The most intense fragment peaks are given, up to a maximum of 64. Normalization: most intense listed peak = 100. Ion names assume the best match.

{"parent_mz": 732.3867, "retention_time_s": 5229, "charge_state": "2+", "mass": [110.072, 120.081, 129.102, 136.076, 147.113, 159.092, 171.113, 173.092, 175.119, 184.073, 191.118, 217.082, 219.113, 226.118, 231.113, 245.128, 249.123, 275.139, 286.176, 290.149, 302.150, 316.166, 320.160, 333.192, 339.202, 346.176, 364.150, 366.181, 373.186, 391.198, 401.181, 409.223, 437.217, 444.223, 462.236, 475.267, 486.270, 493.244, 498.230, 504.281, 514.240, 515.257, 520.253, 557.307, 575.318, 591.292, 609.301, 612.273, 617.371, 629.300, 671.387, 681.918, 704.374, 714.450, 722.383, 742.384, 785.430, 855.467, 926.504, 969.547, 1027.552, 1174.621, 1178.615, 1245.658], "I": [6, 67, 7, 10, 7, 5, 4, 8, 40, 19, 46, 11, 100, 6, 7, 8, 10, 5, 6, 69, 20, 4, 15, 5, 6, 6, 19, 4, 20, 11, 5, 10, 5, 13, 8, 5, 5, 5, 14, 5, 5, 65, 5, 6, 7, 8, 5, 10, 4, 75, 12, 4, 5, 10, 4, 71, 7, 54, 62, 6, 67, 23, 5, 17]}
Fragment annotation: y1 +R 175.119 | y4 +PQD 515.257 | y5 +N 629.300 | y6 +L 742.384 | y7 +L 855.467 | y8 +A 926.504 | y9 +T 1027.552 | y11 +AF 1245.658 | b2 +FA 219.113 | b3 +A 290.149 | b4 +F 437.217 | b6 +TA 609.301 | b7 +L 722.383 | b11 1174.621 | y3-NH3 401.181 | y4-NH3 498.230 | y5-NH3 612.273 | b5-H2O 520.253 | b6-H2O 591.292 | b7-H2O 704.374 | a2 191.118 | a4 409.223 | int. TA 173.092 | int. PQ 226.118 | int. FT-H2O 231.113 | int. FT 249.123 | int. TAL 286.176 | int. AFT-H2O 302.150 | int. AFT 320.160 | int. AAFT 391.198 | imm(F) 120.081
Best hit: FAAFTALLNPQDR (confidence 0.99)
Mods: none | Formula: C67H102N18O19 | Theoretical neutral mass: 1462.7569 Da | Mass error: +1.4 ppm | Precursor neutral mass: 1462.759 Da | Specificity: one end was not made by the enzyme

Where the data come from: Sample source (organism): Phaffia rhodozyma. Enzymatic digestion was performed using trypsin. Note that the data were acquired on Q Exactive HF-X with HCD fragmentation.